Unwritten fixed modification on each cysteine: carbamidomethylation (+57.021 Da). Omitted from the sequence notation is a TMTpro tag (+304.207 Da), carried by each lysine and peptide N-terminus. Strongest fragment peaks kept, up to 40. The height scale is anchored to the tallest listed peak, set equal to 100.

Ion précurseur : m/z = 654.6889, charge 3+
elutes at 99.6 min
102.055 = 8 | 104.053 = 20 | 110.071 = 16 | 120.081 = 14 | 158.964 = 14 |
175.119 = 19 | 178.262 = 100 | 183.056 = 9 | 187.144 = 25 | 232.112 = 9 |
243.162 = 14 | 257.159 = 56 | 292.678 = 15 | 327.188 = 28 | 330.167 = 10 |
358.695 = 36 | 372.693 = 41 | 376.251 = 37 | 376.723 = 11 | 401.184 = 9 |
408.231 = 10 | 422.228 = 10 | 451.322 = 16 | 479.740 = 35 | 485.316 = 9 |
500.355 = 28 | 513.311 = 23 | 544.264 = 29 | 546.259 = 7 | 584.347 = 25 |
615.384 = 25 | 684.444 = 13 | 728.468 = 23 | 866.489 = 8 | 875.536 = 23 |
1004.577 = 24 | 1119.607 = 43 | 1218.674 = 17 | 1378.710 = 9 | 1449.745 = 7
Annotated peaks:
- b2^2+, 257.159
- y9, 1119.607
- b4^2+, 372.693
- b1, 376.251
- b6^2+, 479.740
- b7^2+, 544.264
- y4, 500.355
- b3, 584.347
- y5, 615.384
- y8, 1004.577
- y7, 875.536
- y6, 728.468
- b2, 513.311
- y1, 175.119
- y10, 1218.674
- imm. H, 110.071
- b3^2+, 292.678
- imm. F, 120.081
- b5^2+, 422.228
- y11, 1378.710
- a2, 485.316
- imm. E, 102.055
- y12, 1449.745
Matches:
1. AHACVDEFLDLVLR | 99%
Calculated monoisotopic mass: 1961.0365 Da
Matched intensity: 61%
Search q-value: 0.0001
From protein: Perilipin-5 (Plin5, Q8BVZ1)
Taxon: Mus musculus
Order not fixed by the main ion series: L11-L13

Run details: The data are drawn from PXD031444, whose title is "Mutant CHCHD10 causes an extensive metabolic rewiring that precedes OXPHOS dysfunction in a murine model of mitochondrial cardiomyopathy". Organism of origin: Mus musculus. Sample details: material: heart. Peptides were generated by digestion with trypsin. Mass spectrometer: Orbitrap Fusion Lumos. Fragmentation method: HCD.